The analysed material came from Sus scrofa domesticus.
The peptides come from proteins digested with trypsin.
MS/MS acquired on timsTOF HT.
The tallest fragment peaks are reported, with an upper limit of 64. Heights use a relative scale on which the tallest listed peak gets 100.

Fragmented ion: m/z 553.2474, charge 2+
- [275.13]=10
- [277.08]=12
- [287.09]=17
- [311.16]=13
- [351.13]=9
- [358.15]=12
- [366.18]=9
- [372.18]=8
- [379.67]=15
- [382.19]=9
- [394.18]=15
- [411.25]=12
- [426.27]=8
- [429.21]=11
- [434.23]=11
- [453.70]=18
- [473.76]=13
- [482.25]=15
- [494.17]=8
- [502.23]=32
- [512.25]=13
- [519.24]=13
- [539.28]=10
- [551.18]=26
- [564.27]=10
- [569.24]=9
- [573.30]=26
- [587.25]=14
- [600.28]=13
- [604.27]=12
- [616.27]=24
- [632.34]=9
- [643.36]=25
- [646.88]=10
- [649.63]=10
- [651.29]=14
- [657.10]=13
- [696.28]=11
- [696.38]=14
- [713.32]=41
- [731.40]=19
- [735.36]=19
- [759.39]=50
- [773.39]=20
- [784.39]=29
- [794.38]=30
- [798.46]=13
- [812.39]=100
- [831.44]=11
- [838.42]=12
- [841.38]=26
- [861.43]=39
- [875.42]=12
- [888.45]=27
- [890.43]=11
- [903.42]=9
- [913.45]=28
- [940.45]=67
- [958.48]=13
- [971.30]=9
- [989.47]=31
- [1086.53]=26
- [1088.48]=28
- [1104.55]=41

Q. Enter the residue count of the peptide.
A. The peptide has 9 residues.

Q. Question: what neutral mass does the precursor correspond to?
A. 1104.480 Da. Working: subtract the proton mass 1.00728 from the m/z, then multiply by 2.

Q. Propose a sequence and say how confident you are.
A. DETRPNVQM(ox) (confidence 98%)

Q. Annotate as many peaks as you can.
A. y2-NH3 at 277.08; y6-NH3^2 at 372.18; b4 at 502.23; y5-NH3 at 587.25; y5 at 604.27; y6-CH4SO at 696.38; b6 at 713.32; a7 at 784.39; b7-H2O at 794.38; b7 at 812.39; y7 at 861.43; b8 at 940.45

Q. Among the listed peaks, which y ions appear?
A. y5 and y7.

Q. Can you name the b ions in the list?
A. b4, b6, b7 and b8.

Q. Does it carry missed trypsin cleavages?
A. None.